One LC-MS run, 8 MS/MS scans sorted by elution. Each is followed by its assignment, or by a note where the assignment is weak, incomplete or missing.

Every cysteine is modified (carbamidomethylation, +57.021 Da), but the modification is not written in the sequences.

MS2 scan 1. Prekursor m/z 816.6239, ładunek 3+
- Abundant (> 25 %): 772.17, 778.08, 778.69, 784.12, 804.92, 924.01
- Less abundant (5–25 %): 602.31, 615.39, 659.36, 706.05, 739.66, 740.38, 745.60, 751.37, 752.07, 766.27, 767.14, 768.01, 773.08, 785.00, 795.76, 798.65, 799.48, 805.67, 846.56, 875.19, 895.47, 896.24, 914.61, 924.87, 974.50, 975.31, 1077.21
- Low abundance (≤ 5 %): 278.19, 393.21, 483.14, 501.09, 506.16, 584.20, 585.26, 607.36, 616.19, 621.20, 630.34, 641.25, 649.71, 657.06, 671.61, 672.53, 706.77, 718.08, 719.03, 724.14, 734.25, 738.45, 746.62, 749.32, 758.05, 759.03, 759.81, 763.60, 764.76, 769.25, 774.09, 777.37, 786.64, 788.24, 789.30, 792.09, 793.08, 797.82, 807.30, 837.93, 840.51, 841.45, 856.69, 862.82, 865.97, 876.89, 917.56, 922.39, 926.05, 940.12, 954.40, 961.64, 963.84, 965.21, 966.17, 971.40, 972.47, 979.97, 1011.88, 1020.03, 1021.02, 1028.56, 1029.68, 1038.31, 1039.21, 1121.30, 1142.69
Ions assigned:
784.12: parent-H3PO4^3
924.01: y15^2
974.50: y16^2
895.47: y14^2
615.39: y10^2
846.56: y14-H3PO4^2 or y13^2
706.05: y11^2
602.31: b5
621.20: y5
749.32: y6
393.21: y3
278.19: y2
Putative IDs:
1. EENQTGPT[Phospho]TT[Phospho]PS[Phospho]DTQDLDMK, probability 40%
2. EENQTGPT[Phospho]TT[Phospho]PSDT[Phospho]QDLDMK, probability 25%
3. EENQTGPTT[Phospho]T[Phospho]PS[Phospho]DTQDLDMK, probability 10%
4. EENQTGPTT[Phospho]T[Phospho]PSDT[Phospho]QDLDMK, probability 5%
5. other, probability 20%
The peaks do not settle the modification site.
From protein: Paralemmin-1 (Palm, Q9Z0P4); Protein's organism: Mus musculus

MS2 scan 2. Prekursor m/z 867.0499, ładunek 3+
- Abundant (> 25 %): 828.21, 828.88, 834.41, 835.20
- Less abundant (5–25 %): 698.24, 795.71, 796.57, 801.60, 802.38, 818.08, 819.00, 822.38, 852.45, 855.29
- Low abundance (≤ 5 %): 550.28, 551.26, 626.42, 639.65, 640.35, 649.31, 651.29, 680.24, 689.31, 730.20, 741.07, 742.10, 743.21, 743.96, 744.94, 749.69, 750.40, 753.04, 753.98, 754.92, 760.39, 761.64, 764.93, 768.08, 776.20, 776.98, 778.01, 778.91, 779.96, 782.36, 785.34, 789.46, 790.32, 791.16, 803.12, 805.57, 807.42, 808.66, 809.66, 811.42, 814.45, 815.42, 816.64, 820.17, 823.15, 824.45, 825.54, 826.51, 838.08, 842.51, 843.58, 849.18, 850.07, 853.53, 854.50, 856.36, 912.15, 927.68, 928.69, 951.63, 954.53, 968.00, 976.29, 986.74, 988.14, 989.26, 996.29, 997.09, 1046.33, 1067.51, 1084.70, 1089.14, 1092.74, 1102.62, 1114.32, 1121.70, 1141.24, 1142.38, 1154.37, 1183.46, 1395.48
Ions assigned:
834.41: parent-H3PO4^3
818.08: b22^3
855.29: y8
741.07: y14^2
996.29: y18^2
927.68: y17^2
856.36: y8 13C
Putative IDs:
1. S[Phospho]SS[Phospho]SVHLMEPQTTVVHNATDGIK at M+1, probability 15%
2. S[Phospho]S[Phospho]SSVHLMEPQTTVVHNATDGIK at M+1, probability 15%
3. SS[Phospho]S[Phospho]SVHLMEPQTTVVHNATDGIK at M+1, probability 5%
4. S[Phospho]SSS[Phospho]VHLMEPQTTVVHNATDGIK at M+1, probability 5%
5. other, probability 60%
The peaks do not settle the modification site.

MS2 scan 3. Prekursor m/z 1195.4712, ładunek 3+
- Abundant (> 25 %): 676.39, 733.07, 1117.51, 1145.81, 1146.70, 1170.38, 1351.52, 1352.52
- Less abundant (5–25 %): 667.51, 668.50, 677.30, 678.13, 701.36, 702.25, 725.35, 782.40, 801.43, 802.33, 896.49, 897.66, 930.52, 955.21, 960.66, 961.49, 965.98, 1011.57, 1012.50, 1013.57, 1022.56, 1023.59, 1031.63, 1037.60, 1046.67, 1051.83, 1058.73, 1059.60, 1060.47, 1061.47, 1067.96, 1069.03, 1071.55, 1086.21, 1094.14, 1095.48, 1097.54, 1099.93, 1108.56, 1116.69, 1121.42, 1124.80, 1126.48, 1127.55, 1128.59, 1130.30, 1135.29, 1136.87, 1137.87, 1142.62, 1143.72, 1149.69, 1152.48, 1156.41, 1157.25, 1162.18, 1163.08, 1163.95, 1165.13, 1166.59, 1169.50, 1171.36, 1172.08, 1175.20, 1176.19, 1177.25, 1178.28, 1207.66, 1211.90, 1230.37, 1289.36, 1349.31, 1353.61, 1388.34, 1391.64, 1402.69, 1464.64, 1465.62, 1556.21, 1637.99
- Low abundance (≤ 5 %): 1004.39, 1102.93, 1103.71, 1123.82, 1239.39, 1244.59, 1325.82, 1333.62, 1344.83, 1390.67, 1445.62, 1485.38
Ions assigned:
676.39: y14^2
1351.52: y14
1352.52: y14 13C
733.07: y15^2
1116.69: b19-H3PO4^2 or b18^2
1067.96: b18-H3PO4^2
1060.47: b17^2
1011.57: y11 or b17-H3PO4^2
896.49: y10
1126.48: y12
1013.57: y20-H3PO4^2
1142.62: y21^2
1127.55: y12 13C
1464.64: y15
1071.55: b8
782.40: y8
725.35: y7
1333.62: y14-H2O
Putative IDs:
1. FYYSEEDHGDGCS[Phospho]YTDLLPQDDGGGGGYSSVR at M+1, probability 40%
2. FYYS[Phospho]EEDHGDGCSYTDLLPQDDGGGGGYSSVR at M+1, probability 35%
3. FYYSEEDHGDGCSYT[Phospho]DLLPQDDGGGGGYSSVR at M+1, probability 15%
The peaks do not settle the modification site.
From protein: Potassium voltage-gated channel subfamily A member 4 (Kcna4, Q61423); Protein's organism: Mus musculus

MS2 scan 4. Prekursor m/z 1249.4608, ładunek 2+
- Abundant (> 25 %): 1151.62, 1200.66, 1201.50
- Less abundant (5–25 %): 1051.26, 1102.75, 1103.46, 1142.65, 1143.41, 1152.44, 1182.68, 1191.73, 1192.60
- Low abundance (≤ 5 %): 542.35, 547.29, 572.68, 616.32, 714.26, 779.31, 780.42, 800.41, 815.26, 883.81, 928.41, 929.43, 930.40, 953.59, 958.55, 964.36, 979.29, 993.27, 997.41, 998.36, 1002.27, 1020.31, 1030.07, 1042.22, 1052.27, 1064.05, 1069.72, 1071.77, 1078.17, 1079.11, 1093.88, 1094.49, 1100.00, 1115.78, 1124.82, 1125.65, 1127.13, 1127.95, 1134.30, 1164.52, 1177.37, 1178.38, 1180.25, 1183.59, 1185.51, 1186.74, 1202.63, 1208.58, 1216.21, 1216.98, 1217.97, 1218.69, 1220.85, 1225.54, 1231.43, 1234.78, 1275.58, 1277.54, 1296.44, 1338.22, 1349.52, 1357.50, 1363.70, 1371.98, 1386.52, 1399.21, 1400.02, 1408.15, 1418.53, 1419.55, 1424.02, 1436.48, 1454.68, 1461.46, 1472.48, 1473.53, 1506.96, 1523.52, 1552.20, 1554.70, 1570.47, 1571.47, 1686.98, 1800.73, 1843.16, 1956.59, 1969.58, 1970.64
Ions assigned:
1200.66: parent-H3PO4^2
1191.73: y19-NH3^2
1182.68: b11-H3PO4
1051.26: y8
1177.37: y10-H3PO4
1183.59: b11-H3PO4 13C
928.41: b8
1125.65: b10-H3PO4
964.36: y7
1100.00: y17^2
1349.52: b12-H3PO4
1164.52: y18^2
1570.47: y12
779.31: y6-H3PO4
1275.58: y10
616.32: y5-H3PO4
800.41: b7
714.26: y5
929.43: b8 13C
1052.27: y8 13C
1178.38: y10-H3PO4 13C
1523.52: b14-H3PO4
997.41: b9-H3PO4
1571.47: y12 13C
1472.48: y12-H3PO4
780.42: y6-H3PO4 13C
1473.53: y12-H3PO4 13C
Putative IDs:
1. VAELEEEQS[Phospho]QGS[Phospho]SSYS[Phospho]DWVK, probability 60%
2. VAELEEEQS[Phospho]QGSS[Phospho]SYS[Phospho]DWVK, probability 15%
3. VAELEEEQSQGS[Phospho]S[Phospho]SYS[Phospho]DWVK, probability 10%
4. other, probability 15%
The peaks do not settle the modification site.
From protein: Microtubule-associated protein 1A (Map1a, Q9QYR6); Protein's organism: Mus musculus

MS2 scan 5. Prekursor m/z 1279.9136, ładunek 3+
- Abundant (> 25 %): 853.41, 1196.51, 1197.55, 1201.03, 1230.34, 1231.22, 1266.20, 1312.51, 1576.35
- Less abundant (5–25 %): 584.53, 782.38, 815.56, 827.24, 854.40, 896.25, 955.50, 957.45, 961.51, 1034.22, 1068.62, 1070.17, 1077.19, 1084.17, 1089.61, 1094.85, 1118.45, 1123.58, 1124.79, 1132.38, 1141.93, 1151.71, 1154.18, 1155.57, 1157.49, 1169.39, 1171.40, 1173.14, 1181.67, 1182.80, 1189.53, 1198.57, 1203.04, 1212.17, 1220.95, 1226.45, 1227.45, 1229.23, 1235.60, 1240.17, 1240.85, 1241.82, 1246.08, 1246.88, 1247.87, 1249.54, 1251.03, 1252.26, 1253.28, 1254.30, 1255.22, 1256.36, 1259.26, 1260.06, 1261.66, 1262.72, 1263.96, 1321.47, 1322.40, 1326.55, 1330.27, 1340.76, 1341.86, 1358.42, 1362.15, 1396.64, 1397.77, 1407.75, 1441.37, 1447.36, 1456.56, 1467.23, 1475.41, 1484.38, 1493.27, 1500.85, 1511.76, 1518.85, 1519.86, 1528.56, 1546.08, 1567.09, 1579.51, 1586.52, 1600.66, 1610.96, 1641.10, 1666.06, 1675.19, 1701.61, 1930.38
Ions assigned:
1196.51: y12
1576.35: b30^2
1197.55: y12 13C
853.41: y9
1262.72: b24-H2O^2
1567.09: y30^2 or y31-H3PO4^2
1151.71: y22^2
782.38: y8
1220.95: b23^2
1396.64: y14
1212.17: b23-H2O^2
584.53: y6
854.40: y9 13C
1397.77: y14 13C
1701.61: b17-H2O
1321.47: b25^2
1511.76: y15
Putative IDs:
1. TSPSSFPS[Phospho]PSTQPPGPSWTATFDTVPMDAPTGPPVSK at M+1, probability 25%
2. TS[Phospho]PSSFPSPSTQPPGPSWTATFDTVPMDAPTGPPVSK at M+1, probability 20%
3. TSPSS[Phospho]FPSPSTQPPGPSWTATFDTVPMDAPTGPPVSK at M+1, probability 10%
4. T[Phospho]SPSSFPSPSTQPPGPSWTATFDTVPMDAPTGPPVSK at M+1, probability 5%
5. other, probability 40%
The peaks do not settle the modification site.

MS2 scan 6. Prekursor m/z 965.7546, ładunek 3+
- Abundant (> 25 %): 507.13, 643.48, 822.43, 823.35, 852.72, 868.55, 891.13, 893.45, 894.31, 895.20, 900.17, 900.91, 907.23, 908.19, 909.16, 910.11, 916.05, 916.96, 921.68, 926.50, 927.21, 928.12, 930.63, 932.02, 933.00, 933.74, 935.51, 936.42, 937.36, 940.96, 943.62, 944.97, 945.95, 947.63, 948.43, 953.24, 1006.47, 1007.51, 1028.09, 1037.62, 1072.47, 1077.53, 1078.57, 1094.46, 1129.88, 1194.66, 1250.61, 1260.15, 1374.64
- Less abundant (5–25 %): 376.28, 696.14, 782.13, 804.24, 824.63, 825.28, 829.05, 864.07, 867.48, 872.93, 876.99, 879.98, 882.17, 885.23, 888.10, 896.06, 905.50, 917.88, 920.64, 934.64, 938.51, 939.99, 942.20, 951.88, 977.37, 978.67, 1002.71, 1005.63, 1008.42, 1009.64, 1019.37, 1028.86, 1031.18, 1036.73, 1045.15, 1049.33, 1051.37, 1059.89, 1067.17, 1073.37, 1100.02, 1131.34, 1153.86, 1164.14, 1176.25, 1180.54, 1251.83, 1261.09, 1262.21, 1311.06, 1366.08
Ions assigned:
944.97: b18^2
933.00: parent-H3PO4^3
1194.66: b23^2
935.51: y8
822.43: y7
1077.53: y10
1094.46: b21^2
852.72: b16^2
936.42: y8 13C
1260.15: b24^2
1374.64: b26^2
823.35: y7 13C
1006.47: y9
1078.57: y10 13C
507.13: y4
1129.88: b22^2
376.28: y3
782.13: y14^2
1164.14: y22^2
Putative IDs:
1. SEPSS[Phospho]PDHGSSAIEQDLAALDAEMTQK at M+1, probability 45%
2. S[Phospho]EPSSPDHGSSAIEQDLAALDAEMTQK at M+1, probability 15%
3. SEPS[Phospho]SPDHGSSAIEQDLAALDAEMTQK at M+1, probability 15%
4. SEPSSPDHGSS[Phospho]AIEQDLAALDAEMTQK at M+1, probability 10%
The peaks do not settle the modification site.

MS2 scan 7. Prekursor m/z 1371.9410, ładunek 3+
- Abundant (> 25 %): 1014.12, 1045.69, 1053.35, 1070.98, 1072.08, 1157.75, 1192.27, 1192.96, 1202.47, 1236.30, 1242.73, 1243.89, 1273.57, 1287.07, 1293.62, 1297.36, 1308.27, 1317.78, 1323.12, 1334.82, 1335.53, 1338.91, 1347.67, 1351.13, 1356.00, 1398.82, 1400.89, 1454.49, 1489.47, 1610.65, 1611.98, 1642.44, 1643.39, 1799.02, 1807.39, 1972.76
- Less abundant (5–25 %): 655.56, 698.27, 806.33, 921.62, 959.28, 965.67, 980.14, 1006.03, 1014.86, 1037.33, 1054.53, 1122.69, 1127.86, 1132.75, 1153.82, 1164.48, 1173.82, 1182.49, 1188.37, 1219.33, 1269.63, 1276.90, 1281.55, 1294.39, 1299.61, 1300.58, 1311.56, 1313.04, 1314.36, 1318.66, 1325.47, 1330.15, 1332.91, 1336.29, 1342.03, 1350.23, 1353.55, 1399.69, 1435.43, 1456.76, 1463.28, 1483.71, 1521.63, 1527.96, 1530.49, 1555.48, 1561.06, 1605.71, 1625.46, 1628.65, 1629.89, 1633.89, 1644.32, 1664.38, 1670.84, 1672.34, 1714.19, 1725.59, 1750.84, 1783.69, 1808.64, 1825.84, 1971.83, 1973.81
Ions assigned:
1070.98: y19^2
1014.12: y18^2
1317.78: b12
1338.91: parent-H3PO4^3
1242.73: y22^2
1610.65: y14
1642.44: y29^2
1053.35: y9
1192.27: y21^2
1972.76: b18 13C
1182.49: y10
1299.61: b12-H2O
1628.65: b15
1971.83: b18
1054.53: y9 13C
1127.86: y20^2
1300.58: b12-H2O 13C
1530.49: b28^2
1725.59: y15
1318.66: b12 13C
1164.48: y10-H2O
1456.76: b27-H2O^2
1311.56: y11
Putative IDs:
1. DLATVNTNPFDEPDVTELNPFGDPDSEEPITETTS[Phospho]PK at M+2, probability 50%
2. DLATVNTNPFDEPDVTELN[Deamidated]PFGDPDSEEPIT[Phospho]ETTSPK at M+1, probability 15%
3. DLATVNTNPFDEPDVTELNPFGDPDSEEPIT[Phospho]ETTSPK at M+2, probability 10%
4. DLATVNTNPFDEPDVTELNPFGDPDSEEPITET[Phospho]TSPK at M+2, probability 10%
5. other, probability 15%

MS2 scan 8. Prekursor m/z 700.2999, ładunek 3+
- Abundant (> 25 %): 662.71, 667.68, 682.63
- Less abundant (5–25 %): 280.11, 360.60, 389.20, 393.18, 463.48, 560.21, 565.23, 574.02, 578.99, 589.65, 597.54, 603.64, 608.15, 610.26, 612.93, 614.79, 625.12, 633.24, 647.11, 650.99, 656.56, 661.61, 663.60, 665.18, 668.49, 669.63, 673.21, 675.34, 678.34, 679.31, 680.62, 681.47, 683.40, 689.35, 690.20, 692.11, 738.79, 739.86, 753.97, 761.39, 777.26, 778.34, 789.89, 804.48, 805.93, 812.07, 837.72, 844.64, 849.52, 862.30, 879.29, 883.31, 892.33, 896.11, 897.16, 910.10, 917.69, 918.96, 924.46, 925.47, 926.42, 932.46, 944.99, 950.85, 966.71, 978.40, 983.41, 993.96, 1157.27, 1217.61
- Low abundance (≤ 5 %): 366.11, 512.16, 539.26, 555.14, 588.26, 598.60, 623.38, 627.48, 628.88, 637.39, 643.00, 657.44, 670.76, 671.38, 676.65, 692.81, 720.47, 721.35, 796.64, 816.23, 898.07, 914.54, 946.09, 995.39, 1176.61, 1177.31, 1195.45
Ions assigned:
667.68: parent-H3PO4^3
924.46: y8
681.47: b12-H2O^2
777.26: y7
983.41: b8-H2O
690.20: b12^2 or b13-H3PO4^2
614.79: y12-H3PO4^2
879.29: b16-H3PO4^2
896.11: y16-H3PO4^2
944.99: y16^2
661.61: b11^2
393.18: b4-H3PO4 or y3-H2O
738.79: b13^2
778.34: y7 13C
360.60: y6^2
679.31: y7-H3PO4
675.34: b6-H3PO4
925.47: y8 13C
560.21: b5-H3PO4
280.11: b3-H3PO4
720.47: y6
623.38: y5
Putative IDs:
1. LPS[Phospho]IS[Phospho]DLDSSFGPVLS[Phospho]PK, probability 60%
2. LPS[Phospho]ISDLDS[Phospho]SFGPVLS[Phospho]PK, probability 25%
3. LPS[Phospho]ISDLDSS[Phospho]FGPVLS[Phospho]PK, probability 10%
The peaks do not settle the modification site.
From protein: SH3-containing GRB2-like protein 3-interacting protein 1 (Sgip1, Q3UGH4); Protein's organism: Mus musculus

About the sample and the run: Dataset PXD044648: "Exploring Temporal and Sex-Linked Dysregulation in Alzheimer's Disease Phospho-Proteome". This one is from Mus musculus. Global hippocampal phosphoproteome profiling of the 5XFAD familial Alzheimer's disease mouse model versus wild-type mice across three ages (three, six and nine months) with equal numbers of males and females. These runs belong to the nine-month time point. Enzymatic digestion was performed using trypsin. The spectra come from LTQ Orbitrap Elite, and fragmentation was by CID. Fragment m/z values are accurate only to about 0.5.